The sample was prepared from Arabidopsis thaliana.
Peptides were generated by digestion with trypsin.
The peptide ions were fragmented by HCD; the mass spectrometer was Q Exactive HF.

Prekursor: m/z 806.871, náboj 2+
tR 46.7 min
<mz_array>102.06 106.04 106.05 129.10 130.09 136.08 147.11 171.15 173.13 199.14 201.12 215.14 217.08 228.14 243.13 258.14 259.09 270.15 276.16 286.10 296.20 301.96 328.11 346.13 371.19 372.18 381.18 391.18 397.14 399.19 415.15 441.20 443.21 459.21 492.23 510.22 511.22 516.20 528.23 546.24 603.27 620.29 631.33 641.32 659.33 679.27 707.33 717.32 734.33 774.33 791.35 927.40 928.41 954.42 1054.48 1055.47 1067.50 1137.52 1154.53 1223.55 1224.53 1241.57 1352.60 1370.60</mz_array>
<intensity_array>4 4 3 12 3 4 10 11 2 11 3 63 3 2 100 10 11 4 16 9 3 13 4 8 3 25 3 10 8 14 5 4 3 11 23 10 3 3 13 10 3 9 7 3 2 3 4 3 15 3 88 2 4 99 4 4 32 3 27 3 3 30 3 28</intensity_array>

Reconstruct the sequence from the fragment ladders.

For the precursor at m/z 806.871 in charge state 2+, the neutral mass is 1611.727 Da.

The y series goes from the C-terminus, and its starting value is water plus a proton (19.018):
y1 147.11: +128.09 = K
y2 276.16: +129.05 = E
y3 391.18: +115.02 = D
y4 492.23: +101.05 = T
y5 620.29: +128.06 = Q
y6 734.33: +114.04 = N
y7 791.35: +57.02 = G
y8 954.42: +163.07 = Y
y9 1067.50: +113.08 = L/I
y10 1154.53: +87.03 = S
y11 1241.57: +87.04 = S
y12 1370.60: +129.03 = E
Taking the last y ion from MH+ leaves 242.13 = a gap, perhaps E + L/I, or K + N

b ladder (N-terminus first), start = proton (1.007):
b2 243.13: +242.12 = a gap, perhaps E + L/I, or K + N
b3 372.18: +129.05 = E
b4 459.21: +87.03 = S
b5 546.24: +87.03 = S
b6 659.33: +113.09 = L/I

Putting the steps together: (242.12 Da)ESSLYGNQTDEK. This is not a full sequence. L = Leu or Ile.

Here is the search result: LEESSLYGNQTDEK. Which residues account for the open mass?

LE weighs 242.127, for the gap of 242.12.
Total: 1611.726 Da calculated, 1611.727 Da from the precursor.

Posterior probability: 0.99
Peak identities: 147.11: y1; 276.16: y2; 391.18: y3; 492.23: y4; 620.29: y5; 734.33: y6; 791.35: y7; 954.42: y8; 1067.50: y9; 1154.53: y10; 1241.57: y11; 1370.60: y12; 243.13: b2; 372.18: b3; 459.21: b4; 546.24: b5; 659.33: b6; 129.10: y1-H2O; 130.09: y1-NH3; 258.14: y2-H2O; 603.27: y5-NH3; 774.33: y7-NH3; 1137.52: y10-NH3; 1223.55: y11-H2O; 1224.53: y11-NH3; 1352.60: y12-H2O; 441.20: b4-H2O; 528.23: b5-H2O; 641.32: b6-H2O; 215.14: a2; 631.33: a6; 173.13: internal SL-CO; 201.12: internal SL; 217.08: internal ES; 259.09: internal EE; 328.11: internal EES-H2O; 346.13: internal EES; 102.06: E immonium; 136.08: Y immonium